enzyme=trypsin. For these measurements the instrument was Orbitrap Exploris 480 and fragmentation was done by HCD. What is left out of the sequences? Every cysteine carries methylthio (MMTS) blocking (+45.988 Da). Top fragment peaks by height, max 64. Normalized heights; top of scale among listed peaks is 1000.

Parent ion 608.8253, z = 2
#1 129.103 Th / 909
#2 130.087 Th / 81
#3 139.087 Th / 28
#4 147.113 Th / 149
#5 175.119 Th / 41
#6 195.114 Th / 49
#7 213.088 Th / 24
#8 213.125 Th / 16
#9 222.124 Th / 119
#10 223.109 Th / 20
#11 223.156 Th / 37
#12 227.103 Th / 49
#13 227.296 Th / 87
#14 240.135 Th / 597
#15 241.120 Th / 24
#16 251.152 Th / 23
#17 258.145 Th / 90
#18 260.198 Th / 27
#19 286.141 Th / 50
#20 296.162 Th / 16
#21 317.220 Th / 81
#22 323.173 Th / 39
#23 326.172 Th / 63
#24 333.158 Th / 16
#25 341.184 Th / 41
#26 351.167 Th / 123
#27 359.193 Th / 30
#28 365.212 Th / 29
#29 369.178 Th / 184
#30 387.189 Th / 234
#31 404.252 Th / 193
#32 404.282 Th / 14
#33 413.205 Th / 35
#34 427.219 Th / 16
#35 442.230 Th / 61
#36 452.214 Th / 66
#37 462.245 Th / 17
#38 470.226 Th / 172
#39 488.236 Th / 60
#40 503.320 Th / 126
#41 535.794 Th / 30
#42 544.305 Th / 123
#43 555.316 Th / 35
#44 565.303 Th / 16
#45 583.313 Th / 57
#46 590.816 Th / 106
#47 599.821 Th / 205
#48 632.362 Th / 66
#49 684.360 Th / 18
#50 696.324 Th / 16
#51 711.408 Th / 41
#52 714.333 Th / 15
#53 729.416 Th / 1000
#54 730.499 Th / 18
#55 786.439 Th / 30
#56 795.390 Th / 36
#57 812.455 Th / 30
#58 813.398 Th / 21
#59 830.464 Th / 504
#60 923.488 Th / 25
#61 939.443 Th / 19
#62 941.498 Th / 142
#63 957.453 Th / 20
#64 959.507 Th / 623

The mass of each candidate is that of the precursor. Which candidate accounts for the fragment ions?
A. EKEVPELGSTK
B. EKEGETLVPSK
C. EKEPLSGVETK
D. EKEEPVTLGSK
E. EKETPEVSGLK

E, EKETPEVSGLK. Matched ions (b and y): 7 for A, 6 for B, 7 for C, 8 for D and 17 for E.

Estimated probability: 0.99
Explained peaks: 129.10: y1-H2O | 130.09: y1-NH3 | 147.11: y1 | 227.10: internal PE | 240.14: b2-H2O | 241.12: b2-NH3 | 258.15: b2 | 260.20: y2 | 317.22: y3 | 326.17: internal PEV | 359.19: a3 | 365.21: y7^2 | 369.18: b3-H2O | 387.19: b3 | 404.25: y4 | 413.21: internal PEVS | 427.22: internal TPEV | 470.23: b4-H2O | 488.24: b4 | 503.32: y5 | 535.79: y10-NH3^2 | 544.31: y10^2 | 583.31: internal PEVSGL | 599.82: p-H2O^2 | 632.36: y6 | 696.32: b6-H2O | 711.41: y7-H2O | 714.33: b6 | 729.42: y7 | 795.39: b7-H2O | 812.46: y8-H2O | 813.40: b7 | 830.46: y8 | 939.44: b9-H2O | 941.50: y9-H2O | 957.45: b9 | 959.51: y9